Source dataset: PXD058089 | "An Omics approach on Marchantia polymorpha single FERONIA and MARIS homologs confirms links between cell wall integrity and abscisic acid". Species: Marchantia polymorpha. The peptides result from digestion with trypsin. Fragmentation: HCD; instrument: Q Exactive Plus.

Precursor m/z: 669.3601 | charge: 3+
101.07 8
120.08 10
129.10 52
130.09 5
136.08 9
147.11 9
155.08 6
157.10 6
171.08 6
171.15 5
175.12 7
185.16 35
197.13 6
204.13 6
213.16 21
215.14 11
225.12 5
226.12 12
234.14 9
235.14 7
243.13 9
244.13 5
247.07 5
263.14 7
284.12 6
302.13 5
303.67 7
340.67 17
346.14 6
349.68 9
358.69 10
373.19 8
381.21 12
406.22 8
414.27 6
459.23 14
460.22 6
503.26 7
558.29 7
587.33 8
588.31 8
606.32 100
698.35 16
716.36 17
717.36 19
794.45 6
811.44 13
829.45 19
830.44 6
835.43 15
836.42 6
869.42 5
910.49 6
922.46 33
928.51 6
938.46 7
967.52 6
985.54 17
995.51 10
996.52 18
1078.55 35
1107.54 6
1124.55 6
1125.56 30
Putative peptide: ELKPTM[Oxidation]LVGVSTQPGAFSK, probability 99%
Mods: oxidation on M6
Molecular formula: C89H148N22O28S
Calculated monoisotopic mass: 2005.0554 Da
Error: +1.5 ppm
Intensity explained: 74%
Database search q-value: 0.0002
Observed mass: 2005.058 Da
Fragment annotation:
immonium Q	101.07
immonium F	120.08
y1-H2O	129.10
y1-NH3	130.09
y1	147.11
internal PG	155.08
internal VG	157.10
internal LV-CO	185.16
internal LV	213.16
a2	215.14
b2-H2O	225.12
internal QP	226.12
y2	234.14
b2	243.13
internal GVS	244.13
y6^2	303.67
internal PTM[Oxidation]	346.14
b6-H2O^2	349.68
b6^2	358.69
internal PGAF	373.19
y3	381.21
b7-H2O^2	406.22
internal PTM[Oxidation]L	459.23
internal PGAFS	460.22
internal PTM[Oxidation]LV	558.29
y6-H2O	588.31
y6	606.32
b6-H2O	698.35
b6	716.36
y7-NH3	717.36
b7-H2O	811.44
b7	829.45
y8	835.43
y9	922.46
b8	928.51
b9-H2O	967.52
b9	985.54
y11	1078.55